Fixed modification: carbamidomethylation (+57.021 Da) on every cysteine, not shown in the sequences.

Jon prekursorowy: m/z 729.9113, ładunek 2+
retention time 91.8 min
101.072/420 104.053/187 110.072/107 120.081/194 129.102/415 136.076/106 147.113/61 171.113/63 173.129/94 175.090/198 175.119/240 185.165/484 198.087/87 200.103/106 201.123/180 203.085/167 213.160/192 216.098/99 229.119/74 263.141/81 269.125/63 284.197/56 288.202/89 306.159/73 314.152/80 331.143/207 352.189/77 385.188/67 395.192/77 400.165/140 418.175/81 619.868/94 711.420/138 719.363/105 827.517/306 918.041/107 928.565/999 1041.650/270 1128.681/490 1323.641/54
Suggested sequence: MAQSLTVPLLVMR
Probability correct: 99%
Elemental formula: C64H115N17O17S2
Precursor error: -1.2 ppm
Share of listed intensity explained: 74%
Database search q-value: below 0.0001
Organism: Myxococcus xanthus
Fragment matches:
* 175.119 = y1
* 306.159 = y2
* 827.517 = y7
* 928.565 = y8
* 1041.650 = y9
* 1128.681 = y10
* 203.085 = b2
* 331.143 = b3
* 418.175 = b4
* 711.420 = y6-NH3
* 619.868 = y11-H2O^2
* 400.165 = b4-H2O
* 175.090 = a2
* 173.129 = internal SL-CO
* 185.165 = internal LV-CO
* 198.087 = internal QS-H2O
* 200.103 = internal AQ
* 201.123 = internal SL
* 213.160 = internal LV
* 216.098 = internal QS
* 101.072 = imm. Q
* 104.053 = imm. M

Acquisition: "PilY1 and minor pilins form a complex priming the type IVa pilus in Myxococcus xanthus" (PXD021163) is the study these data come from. Sample species: Myxococcus xanthus DK 1622. Experimental condition: strain: DK1622 derivative. Protein cleavage by trypsin. Instrument | Q Exactive.